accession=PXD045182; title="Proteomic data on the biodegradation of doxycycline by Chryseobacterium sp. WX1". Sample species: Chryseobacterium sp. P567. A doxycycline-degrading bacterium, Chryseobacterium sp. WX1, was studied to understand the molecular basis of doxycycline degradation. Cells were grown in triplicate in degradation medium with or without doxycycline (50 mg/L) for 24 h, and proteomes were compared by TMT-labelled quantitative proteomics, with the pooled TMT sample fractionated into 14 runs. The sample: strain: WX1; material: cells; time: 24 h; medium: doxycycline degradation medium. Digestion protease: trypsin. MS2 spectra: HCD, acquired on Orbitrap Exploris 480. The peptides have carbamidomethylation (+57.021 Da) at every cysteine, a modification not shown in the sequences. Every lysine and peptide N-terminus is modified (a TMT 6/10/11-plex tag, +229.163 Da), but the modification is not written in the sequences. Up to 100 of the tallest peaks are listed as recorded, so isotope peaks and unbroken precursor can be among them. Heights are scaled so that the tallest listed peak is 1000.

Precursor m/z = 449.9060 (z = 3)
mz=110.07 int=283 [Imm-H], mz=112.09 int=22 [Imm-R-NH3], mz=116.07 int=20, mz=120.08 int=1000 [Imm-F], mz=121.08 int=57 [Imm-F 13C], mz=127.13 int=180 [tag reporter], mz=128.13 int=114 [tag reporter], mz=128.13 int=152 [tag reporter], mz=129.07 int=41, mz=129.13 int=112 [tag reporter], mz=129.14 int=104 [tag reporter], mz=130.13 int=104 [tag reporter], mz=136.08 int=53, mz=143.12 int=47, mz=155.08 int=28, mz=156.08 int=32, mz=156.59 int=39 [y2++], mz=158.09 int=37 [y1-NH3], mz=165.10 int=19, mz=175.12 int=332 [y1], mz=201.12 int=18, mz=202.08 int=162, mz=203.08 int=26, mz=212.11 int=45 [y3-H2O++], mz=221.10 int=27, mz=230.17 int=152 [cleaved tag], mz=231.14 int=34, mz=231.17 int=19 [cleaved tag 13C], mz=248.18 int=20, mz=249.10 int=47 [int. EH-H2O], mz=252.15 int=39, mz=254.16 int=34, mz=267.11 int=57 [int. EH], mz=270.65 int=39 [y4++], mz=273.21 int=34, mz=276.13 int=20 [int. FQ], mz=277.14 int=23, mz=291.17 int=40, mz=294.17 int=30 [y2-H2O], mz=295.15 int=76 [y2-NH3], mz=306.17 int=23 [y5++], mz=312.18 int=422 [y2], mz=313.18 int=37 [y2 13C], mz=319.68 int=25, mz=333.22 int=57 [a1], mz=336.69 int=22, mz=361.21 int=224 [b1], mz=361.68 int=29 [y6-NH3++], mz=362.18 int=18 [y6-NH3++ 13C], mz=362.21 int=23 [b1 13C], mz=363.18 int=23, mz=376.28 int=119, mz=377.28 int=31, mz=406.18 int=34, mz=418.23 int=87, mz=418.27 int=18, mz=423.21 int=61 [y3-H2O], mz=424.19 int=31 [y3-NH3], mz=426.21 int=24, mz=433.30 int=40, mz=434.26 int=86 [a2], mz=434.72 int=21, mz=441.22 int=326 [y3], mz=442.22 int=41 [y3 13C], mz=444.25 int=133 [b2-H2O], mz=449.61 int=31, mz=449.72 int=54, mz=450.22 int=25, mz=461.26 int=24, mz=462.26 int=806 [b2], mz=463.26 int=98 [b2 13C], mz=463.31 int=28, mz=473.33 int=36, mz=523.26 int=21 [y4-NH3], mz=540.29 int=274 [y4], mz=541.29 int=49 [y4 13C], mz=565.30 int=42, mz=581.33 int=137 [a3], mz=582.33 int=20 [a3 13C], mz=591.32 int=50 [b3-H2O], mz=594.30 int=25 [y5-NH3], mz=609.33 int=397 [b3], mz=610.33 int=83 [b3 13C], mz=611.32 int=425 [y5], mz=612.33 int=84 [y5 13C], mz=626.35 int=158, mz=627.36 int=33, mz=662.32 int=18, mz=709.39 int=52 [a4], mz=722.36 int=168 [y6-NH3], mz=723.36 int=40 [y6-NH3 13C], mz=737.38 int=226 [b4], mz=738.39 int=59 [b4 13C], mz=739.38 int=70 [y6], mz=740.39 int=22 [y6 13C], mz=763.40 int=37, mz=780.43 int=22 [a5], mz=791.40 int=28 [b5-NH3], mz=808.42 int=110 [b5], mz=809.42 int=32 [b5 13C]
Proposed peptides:
1. MTFQAVEHR: 99%
Chemical formula: C56[13C]4H95N16[15N]O16S
Error: -0.5 ppm
Explained intensity: 83%